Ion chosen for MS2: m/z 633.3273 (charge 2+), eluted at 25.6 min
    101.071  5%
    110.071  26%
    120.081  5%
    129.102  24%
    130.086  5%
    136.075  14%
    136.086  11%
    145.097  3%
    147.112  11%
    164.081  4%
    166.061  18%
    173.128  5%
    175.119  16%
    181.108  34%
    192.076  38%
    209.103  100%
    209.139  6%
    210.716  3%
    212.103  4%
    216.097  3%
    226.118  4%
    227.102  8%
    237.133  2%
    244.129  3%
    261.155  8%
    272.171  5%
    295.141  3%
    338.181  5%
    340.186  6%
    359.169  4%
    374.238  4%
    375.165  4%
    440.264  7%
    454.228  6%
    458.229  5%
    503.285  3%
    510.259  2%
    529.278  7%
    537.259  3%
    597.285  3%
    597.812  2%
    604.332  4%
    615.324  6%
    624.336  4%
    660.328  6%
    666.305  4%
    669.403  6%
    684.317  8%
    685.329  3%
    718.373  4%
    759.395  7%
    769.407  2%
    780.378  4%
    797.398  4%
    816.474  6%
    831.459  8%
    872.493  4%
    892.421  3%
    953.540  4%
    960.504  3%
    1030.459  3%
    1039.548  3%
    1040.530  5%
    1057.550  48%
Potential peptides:
  AHPELNTELNK, 99%
Mass error: -0.9 ppm
Share of listed intensity explained: 58%
Bonds covered: 10 of 10
Measured neutral mass: 1264.640 Da
Fragment ions:
147.112 → y1 +K
261.155 → y2 +N
374.238 → y3 +L
503.285 → y4 +E
604.332 → y5 +T
718.373 → y6 +N
831.459 → y7 +L
960.504 → y8 +E
1057.550 → y9 +P
529.278 → y9++
597.812 → y10++ +H
209.103 → b2 +AH
892.421 → b8
129.102 → y1-H2O
130.086 → y1-NH3
244.129 → y2-NH3
1039.548 → y9-H2O
1040.530 → y9-NH3
181.108 → a2
216.097 → NT internal
227.102 → PE internal
340.186 → PEL internal
454.228 → PELN internal
684.317 → PELNTE internal
110.071 → imm(H)

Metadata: Digestion: trypsin. These spectra were measured on Q Exactive HF.